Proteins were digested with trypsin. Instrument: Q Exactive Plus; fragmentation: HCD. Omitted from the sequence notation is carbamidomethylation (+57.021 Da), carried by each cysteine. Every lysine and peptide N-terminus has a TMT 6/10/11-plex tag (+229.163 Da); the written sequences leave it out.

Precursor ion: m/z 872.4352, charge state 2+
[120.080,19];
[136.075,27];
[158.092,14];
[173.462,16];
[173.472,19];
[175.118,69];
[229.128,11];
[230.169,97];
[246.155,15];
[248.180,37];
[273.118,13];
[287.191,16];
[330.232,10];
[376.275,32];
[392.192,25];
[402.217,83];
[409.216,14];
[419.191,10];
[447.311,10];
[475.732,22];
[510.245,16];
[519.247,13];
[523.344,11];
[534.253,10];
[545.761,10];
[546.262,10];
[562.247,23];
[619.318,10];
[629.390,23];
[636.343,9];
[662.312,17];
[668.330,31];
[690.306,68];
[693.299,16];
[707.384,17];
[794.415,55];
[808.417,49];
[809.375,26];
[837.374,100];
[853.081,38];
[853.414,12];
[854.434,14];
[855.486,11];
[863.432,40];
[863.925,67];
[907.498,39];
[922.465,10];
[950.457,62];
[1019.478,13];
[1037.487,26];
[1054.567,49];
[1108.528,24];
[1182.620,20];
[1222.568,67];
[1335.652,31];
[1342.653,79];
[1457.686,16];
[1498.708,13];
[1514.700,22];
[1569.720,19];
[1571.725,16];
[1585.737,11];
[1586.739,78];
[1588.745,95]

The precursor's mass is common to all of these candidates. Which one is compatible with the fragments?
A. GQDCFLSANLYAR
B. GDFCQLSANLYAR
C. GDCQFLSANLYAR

Choose C, GDCQFLSANLYAR. Series b and y, matched ions: 18 for A, 18 for B and 22 for C.

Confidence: 0.99
Matched peaks: imm F at 120.08; imm Y at 136.08; y1-17 at 158.09; y1 at 175.12; y2-17 at 229.13; tag ion at 230.17; y2 at 246.16; int. SAN at 273.12; b1 at 287.19; y3-17 at 392.19; b2 at 402.22; y3 at 409.22; a3 at 534.25; b3 at 562.25; y5-17 at 619.32; y5 at 636.34; a4 at 662.31; b4 at 690.31; y6 at 707.38; y7 at 794.42; a5 at 809.38; b5 at 837.37; p-18^2 at 863.43; p-17^2 at 863.93; y8 at 907.50; a6 at 922.47; b6 at 950.46; b7-18 at 1019.48; b7 at 1037.49; y9 at 1054.57; b8 at 1108.53; y10 at 1182.62; b9 at 1222.57; b10 at 1335.65; y11 at 1342.65; y12 at 1457.69; b11 at 1498.71